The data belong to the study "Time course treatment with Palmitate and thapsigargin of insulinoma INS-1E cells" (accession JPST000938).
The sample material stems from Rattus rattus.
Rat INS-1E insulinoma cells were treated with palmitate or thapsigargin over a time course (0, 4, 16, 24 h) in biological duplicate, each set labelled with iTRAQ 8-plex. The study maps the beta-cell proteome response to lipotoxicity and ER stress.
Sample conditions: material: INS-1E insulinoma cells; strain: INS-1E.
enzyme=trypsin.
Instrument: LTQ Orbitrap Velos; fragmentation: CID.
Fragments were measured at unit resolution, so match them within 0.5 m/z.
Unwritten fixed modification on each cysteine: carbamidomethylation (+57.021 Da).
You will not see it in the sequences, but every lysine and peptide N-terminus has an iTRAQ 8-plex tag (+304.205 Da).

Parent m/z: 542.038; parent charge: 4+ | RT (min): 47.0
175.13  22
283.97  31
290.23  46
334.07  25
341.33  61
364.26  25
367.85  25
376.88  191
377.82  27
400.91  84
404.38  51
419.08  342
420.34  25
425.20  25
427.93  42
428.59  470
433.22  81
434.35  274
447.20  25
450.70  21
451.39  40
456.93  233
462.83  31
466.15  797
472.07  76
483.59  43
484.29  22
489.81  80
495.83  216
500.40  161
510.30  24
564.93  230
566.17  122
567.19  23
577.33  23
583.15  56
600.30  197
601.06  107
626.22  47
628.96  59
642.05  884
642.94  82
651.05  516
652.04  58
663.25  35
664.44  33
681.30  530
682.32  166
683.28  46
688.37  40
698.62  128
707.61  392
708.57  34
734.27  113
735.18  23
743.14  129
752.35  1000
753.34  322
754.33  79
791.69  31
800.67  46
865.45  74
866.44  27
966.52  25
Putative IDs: {"VKYEATIADM[Oxidation]EDR": "99%"}
Mods: oxidation on M10
Formula: C79[13C]14H153N23[15N]2O31S
Bond coverage: 11 of 12
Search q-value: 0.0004
Protein match: Myosin heavy chain 14 (Myh14, A0A8I6A9A3)
Residues the ladder does not order: K2-Y3
Annotated peaks:
y1 +R: 175.13
y2 +D: 290.23
y3 +E: 419.08
y5 +DM[Oxidation]: 681.30
y6 +A: 752.35
y6^2+: 376.88
y7 +I: 865.45
y7^2+: 433.22
y8 +T: 966.52
b1 +V: 404.38
b3^2+ +KY: 500.40
b4^2+ +E: 564.93
b5^2+ +A: 600.30
b6^2+ +T: 651.05
b7^2+ +I: 707.61
b8^2+ +A: 743.14
b9^2+ +D: 800.67
y5-H2O: 663.25
b6-H2O^2+: 642.05
b7-H2O^2+: 698.62
b8-H2O^2+ or y6-H2O: 734.27
y5 M+1: 682.32
y6 M+1: 753.34
y7 M+1: 866.44